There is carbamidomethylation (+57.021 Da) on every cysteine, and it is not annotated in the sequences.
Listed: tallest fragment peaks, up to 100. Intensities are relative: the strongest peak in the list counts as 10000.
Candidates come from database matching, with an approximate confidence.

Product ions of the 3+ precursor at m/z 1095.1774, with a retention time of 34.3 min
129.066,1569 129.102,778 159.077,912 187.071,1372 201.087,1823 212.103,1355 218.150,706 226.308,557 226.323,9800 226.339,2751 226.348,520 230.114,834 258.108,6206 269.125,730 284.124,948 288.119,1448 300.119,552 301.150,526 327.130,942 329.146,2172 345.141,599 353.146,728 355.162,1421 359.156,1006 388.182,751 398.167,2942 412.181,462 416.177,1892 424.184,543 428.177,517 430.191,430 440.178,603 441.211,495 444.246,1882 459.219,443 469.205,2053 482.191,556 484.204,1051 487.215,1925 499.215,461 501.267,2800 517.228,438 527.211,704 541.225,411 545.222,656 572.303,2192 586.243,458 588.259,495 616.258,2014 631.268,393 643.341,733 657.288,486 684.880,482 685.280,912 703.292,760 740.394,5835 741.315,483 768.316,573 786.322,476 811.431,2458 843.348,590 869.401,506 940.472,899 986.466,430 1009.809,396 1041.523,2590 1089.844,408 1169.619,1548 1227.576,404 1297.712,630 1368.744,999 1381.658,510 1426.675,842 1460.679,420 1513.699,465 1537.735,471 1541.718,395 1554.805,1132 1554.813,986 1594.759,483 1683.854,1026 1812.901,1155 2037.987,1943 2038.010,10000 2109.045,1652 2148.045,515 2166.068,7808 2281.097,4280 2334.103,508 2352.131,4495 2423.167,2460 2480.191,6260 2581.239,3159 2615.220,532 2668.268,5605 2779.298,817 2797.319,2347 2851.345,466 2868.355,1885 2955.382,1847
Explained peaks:
218.150: y2 +AK
444.246: y4 +PE
501.267: y5 +G
572.303: y6 +A
643.341: y7 +A
740.394: y8 +P
811.431: y9 +A
940.472: y10 +E
1041.523: y11 +T
1169.619: y12 +K
1297.712: y13 +K
1368.744: y14 +A
684.880: y14 2+
1554.813: y16 +GE
1683.854: y17 +E
1812.901: y18 +E
2038.010: y20 +PQ
2109.045: y21 +A
2166.068: y22 +G
2281.097: y23 +D
2352.131: y24 +A
2423.167: y25 +A
2480.191: y26 +G
2581.239: y27 +T
2668.268: y28 +S
2797.319: y29 +E
2868.355: y30 +A
2955.382: y31 +S
129.066: b2 +AG
258.108: b3 +E
329.146: b4 +A
416.177: b5 +S
487.215: b6 +A
616.258: b7 +E
703.292: b8 +S
129.102: y1-H2O
2148.045: y22-H2O
2334.103: y24-H2O
2779.298: y29-H2O
2851.345: y30-NH3
398.167: b5-H2O
469.205: b6-H2O
685.280: b8-H2O
786.322: b9-H2O
843.348: b10-H2O
230.114: a3
301.150: a4
388.182: a5
459.219: a6
588.259: a7
159.077: internal AS
187.071: internal GE
201.087: internal EA
284.124: internal GPE
288.119: internal EAS
345.141: internal GEAS
355.162: internal PQE
359.156: internal EASA
484.204: internal PQEE
541.225: internal PQEEG
Best hit: AGEASAESTGAADGAPQEEGEAKKTEAPAAGPEAK
Est. probability: 0.99
PTMs: none
Molecular formula: C134H215N39O57
Theoretical neutral mass: 3282.5124 Da
Explained intensity: 77%
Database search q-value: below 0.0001
Protein match: Brain acid soluble protein 1 (Basp1, Q05175)
Measured neutral mass: 3282.510 Da

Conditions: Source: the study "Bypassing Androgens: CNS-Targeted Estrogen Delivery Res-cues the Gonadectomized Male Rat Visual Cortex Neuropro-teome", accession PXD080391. The origin of the sample is Rattus norvegicus. Peptides were generated by digestion with trypsin. The instrument in this experiment was Orbitrap Exploris 480.